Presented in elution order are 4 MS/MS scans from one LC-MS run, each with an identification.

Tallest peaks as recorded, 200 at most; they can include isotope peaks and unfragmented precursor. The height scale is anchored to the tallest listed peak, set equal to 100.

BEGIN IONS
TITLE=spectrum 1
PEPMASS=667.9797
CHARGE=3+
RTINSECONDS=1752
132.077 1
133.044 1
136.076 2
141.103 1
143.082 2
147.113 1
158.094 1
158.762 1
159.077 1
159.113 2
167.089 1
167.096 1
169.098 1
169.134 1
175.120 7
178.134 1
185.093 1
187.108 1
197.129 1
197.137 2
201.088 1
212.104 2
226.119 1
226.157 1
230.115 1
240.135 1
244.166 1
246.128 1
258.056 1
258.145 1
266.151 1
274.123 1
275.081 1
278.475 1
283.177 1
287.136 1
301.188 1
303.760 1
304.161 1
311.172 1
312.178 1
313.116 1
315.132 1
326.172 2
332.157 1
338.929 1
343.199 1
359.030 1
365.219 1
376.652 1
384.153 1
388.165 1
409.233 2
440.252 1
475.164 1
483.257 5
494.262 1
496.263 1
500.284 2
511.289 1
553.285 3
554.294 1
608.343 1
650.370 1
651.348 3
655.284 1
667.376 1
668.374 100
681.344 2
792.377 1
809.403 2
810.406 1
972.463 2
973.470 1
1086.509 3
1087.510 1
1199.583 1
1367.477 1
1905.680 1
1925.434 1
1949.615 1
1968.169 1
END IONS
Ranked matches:
#1 AASVAENC(cam)INYQQGSPHR	99%
Mods: carbamidomethylation on C8; Calculated monoisotopic mass: 2000.9123 Da; Intensity explained: 24%; Neutral mass: 2000.917 Da
What each peak is:
- y1, 175.120
- y5, 553.285
- y9, 1086.509
- b3-H2O, 212.104
- int SV-CO, 159.113
- b2, 143.082
- y3, 409.233
- y8, 972.463
- y6, 681.344
- y7, 809.403
- imm. Y, 136.076
- int NC(cam), 275.081
- b3, 230.115
- b4-H2O, 311.172
- int SV, 187.108
- int SV-H2O, 169.098
- y9 isotope, 1087.510
- y10, 1199.583
- int ASV-H2O, 240.135
- int NC(cam)I, 388.165
- y7-NH3, 792.377
- int AE, 201.088
- int SP, 185.093
- y8 isotope, 973.470
- int ASV, 258.145
- y7 isotope, 810.406
- y1-NH3, 158.094
- y4, 496.263
- int AENC(cam), 475.164
- b4-H2O isotope, 312.178
- int AEN, 315.132
- int C(cam)I-CO, 246.128
- imm. C(cam), 133.044
- int C(cam)I, 274.123
- int AS, 159.077

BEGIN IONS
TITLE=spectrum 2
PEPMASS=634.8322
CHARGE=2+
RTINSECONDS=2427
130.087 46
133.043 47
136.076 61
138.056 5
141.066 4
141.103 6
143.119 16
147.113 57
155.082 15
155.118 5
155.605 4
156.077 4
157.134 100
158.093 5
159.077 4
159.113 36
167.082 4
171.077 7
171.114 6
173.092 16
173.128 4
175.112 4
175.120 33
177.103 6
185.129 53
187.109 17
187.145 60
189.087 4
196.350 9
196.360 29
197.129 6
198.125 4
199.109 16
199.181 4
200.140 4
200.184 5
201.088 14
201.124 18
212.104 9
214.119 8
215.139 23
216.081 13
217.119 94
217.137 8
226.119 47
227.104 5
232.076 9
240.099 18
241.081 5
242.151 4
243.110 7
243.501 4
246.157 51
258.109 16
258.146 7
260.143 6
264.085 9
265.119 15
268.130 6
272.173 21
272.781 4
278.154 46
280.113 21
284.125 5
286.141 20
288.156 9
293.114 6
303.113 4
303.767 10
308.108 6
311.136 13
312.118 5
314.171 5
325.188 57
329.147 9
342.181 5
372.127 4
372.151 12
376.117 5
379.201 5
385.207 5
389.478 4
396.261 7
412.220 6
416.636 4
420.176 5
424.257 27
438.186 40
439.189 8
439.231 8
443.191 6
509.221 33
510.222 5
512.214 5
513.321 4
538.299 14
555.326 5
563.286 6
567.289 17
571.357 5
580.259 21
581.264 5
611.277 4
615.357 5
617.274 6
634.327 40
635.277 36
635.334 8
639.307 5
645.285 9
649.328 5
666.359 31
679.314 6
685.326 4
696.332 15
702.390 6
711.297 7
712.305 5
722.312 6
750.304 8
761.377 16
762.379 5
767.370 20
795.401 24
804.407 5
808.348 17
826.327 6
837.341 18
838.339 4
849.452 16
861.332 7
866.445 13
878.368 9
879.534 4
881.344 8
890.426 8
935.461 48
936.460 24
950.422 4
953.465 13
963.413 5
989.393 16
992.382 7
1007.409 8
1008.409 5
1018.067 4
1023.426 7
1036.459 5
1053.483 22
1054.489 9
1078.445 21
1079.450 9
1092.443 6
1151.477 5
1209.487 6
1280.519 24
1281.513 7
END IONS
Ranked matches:
#1 VPQVNQEASVTP	99%
Mods: none; Calculated monoisotopic mass: 1267.6408 Da; Intensity explained: 17%; Neutral mass: 1267.650 Da
What each peak is:
- y2, 217.119
- b3, 325.188
- b9-H2O, 935.461
- b6, 666.359
- b4, 424.257
- b9-H2O isotope, 936.460
- b7, 795.401
- y2-H2O, 199.109
- b5, 538.299
- b9, 953.465
- b8, 866.445
- a4, 396.261
- b2, 197.129
- b6-NH3, 649.328
- y4-H2O, 385.207

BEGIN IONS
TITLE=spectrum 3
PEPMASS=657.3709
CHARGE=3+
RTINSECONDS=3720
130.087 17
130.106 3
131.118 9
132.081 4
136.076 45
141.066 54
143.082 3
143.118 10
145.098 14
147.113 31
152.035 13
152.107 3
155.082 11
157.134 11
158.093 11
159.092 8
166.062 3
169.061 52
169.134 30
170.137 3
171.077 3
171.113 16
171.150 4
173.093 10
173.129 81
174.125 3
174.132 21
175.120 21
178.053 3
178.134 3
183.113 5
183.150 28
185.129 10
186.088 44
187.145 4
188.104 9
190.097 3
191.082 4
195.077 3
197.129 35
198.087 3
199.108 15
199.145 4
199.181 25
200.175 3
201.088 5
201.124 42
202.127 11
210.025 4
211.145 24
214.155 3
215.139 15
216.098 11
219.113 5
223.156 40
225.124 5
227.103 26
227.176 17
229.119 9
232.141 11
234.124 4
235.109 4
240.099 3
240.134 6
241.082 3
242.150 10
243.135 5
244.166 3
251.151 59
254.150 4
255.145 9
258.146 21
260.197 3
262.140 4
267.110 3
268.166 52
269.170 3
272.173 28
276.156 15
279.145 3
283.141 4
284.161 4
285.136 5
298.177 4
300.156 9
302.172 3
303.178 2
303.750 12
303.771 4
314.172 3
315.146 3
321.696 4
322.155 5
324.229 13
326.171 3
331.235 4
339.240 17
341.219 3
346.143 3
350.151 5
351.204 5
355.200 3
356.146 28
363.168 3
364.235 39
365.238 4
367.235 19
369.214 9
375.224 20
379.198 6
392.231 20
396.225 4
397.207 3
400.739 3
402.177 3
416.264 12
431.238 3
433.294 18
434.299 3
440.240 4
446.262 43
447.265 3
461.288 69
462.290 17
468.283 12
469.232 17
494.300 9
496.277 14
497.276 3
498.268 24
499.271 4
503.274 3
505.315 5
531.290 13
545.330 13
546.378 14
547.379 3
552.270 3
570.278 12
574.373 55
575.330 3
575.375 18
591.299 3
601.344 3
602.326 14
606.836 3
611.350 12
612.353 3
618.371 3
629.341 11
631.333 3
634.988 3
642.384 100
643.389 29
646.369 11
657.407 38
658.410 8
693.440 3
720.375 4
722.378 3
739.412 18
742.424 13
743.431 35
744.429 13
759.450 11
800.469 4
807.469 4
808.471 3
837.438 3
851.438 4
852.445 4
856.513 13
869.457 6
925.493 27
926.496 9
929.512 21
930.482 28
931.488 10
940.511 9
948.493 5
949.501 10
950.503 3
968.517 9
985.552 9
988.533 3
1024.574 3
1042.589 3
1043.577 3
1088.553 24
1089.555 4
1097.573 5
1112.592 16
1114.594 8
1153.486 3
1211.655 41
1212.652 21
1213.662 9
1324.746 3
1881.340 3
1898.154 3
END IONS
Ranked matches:
#1 ANPILHIPEELTPVAVEK	99%
Mods: none; Calculated monoisotopic mass: 1969.0884 Da; Intensity explained: 41%; Neutral mass: 1969.091 Da
What each peak is:
- y6, 642.384
- int PILH, 461.288
- int PILHI, 574.373
- int PVA, 268.166
- b2-NH3, 169.061
- b2, 186.088
- y4, 446.262
- y11, 1211.655
- int ILH, 364.235
- y7, 743.431
- y1, 147.113
- y6 isotope, 643.389
- int PEE, 356.146
- y11 isotope, 1212.652
- y2-H2O, 258.146
- y3, 375.224
- int PVAV, 367.235
- int PILHI isotope, 575.375
- y1-NH3, 130.087
- int PILH isotope, 462.290
- int IPEE, 469.232
- y2, 276.156
- int PVAVE, 496.277
- y5, 545.330
- int PIL, 324.229
- y7 isotope, 744.429
- b7-NH3, 742.424
- b8, 856.513
- int PEELT, 570.278
- b6, 646.369
- b7, 759.450
- a2, 158.093
- b6-NH3, 629.341
- int TPVA, 369.214
- b9, 985.552
- b9-NH3, 968.517
- a3, 255.145
- int AVE, 300.156
- y11 2nd isotope, 1213.662
- b10, 1114.594
- b4-NH3, 379.198
- b10-NH3, 1097.573
- int ILH isotope, 365.238
- y6^2, 321.696
- int TPV, 298.177
- b3, 283.141
- b4, 396.225
- int PVA isotope, 269.170
- a6, 618.371
- y12, 1324.746
- int PVAVE isotope, 497.276
- y4 isotope, 447.265
Probable second peptide in the scan: TVTAMDVVYALK (2+), giving b2 201.124, y2 260.197, b3 302.172, y3 331.235, y4 494.300, y7 807.469

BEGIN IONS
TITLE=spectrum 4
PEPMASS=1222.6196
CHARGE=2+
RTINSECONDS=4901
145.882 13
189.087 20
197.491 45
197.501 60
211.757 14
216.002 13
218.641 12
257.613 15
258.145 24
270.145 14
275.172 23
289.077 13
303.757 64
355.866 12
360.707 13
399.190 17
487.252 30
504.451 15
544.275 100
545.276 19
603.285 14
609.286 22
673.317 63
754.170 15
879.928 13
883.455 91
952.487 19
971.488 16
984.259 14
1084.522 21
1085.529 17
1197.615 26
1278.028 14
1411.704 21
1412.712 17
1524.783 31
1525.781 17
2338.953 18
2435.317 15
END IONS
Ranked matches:
#1 VTSEGFADILDVLNSPLEGPDQK	90%
Mods: none; Calculated monoisotopic mass: 2443.2118 Da; Intensity explained: 59%; Neutral mass: 2443.225 Da
What each peak is:
- y5, 544.275
- y8, 883.455
- y6, 673.317
- y14, 1524.783
- y4, 487.252
- y11, 1197.615
- y2-NH3, 258.145
- y2, 275.172
- int PLEGPD, 609.286
- y10, 1084.522
- y13, 1411.704
- int TS, 189.087
- y5 isotope, 545.276
- y10 isotope, 1085.529
- y14 isotope, 1525.781
- b4-H2O, 399.190
- y13 isotope, 1412.712
- b3-H2O, 270.145
- b6-H2O, 603.285

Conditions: Taxonomy: Equus caballus. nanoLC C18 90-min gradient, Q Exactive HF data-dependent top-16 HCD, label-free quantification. Sample details: material: dental pulp of cheek tooth; extract: guanidine hydrochloride extract. enzyme=trypsin. What were the spectra measured on? Q Exactive HF.